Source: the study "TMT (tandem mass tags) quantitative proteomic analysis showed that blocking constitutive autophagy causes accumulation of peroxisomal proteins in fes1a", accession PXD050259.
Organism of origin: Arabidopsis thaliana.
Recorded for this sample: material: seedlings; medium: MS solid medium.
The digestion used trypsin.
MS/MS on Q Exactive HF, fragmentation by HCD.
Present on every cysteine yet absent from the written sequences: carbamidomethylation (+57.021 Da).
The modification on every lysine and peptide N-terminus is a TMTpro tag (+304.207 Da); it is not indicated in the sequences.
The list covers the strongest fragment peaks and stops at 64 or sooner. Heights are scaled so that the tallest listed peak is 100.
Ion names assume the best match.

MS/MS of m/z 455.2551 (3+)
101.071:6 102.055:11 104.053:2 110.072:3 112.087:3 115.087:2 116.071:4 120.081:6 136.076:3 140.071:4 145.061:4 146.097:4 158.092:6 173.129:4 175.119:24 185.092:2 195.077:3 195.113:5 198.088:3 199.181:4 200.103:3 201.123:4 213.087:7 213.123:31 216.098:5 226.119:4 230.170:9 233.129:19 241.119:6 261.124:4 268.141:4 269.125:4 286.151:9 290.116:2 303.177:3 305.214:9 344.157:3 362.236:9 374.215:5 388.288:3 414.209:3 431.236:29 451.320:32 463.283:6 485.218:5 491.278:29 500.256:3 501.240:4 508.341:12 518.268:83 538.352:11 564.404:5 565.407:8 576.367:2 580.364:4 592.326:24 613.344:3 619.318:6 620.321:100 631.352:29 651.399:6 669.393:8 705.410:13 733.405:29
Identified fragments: {"175.119": "y(1) +R", "303.177": "y(2) +Q", "374.215": "y(3) +A", "431.236": "y(4) +G", "518.268": "y(5) +S", "631.352": "y(6) +I", "362.236": "b(1) +G", "491.278": "b(2) +E", "620.321": "b(3) +E", "733.405": "b(4) +I", "158.092": "y(1)-NH3", "286.151": "y(2)-NH3", "414.209": "y(4)-NH3", "500.256": "y(5)-H2O", "501.240": "y(5)-NH3", "613.344": "y(6)-H2O", "463.283": "a(2)", "592.326": "a(3)", "705.410": "a(4)", "145.061": "SG internal", "173.129": "IS-CO internal", "198.088": "SGA-H2O internal", "200.103": "AQ internal", "201.123": "IS internal", "216.098": "SGA internal", "344.157": "SGAQ internal", "101.071": "immonium Q", "102.055": "immonium E", "112.087": "immonium R-NH3", "305.214": "cleaved tag"}
First choice: GEEIISGAQR
Conf.: almost certain, 99%
Formula: C51[13C]7H99N15[15N]2O20 | Precursor mass error: +0.5 ppm | Intensity explained: 66% | Neutral mass: 1362.743 Da | Residues the ladder does not order: none